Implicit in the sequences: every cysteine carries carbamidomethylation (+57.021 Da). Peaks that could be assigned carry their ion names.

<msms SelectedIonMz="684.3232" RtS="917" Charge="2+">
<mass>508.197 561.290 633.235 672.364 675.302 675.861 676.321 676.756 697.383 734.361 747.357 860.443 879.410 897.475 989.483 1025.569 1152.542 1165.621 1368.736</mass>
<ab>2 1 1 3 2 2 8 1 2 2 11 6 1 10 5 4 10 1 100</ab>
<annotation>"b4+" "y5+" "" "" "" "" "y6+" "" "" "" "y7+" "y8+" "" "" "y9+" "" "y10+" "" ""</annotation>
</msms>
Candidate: SQYEIADSTPTR, 99%
Modifications: none; Mass error: -3.4 ppm; Intensity explained: 25%; Bond coverage: 6 of 11; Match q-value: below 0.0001; From protein: Uncharacterized protein (PDIGIT_LOCUS15512, A0A9W4XZE3); Taxon: Periconia digitata; Measured neutral mass: 1366.632 Da

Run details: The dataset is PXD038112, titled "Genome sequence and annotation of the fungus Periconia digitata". The sample material stems from Periconia digitata. Sample conditions: strain: Y3 (CNCM I-4278); material: mycelium. Digestion enzyme: trypsin. What were the spectra measured on? timsTOF Pro.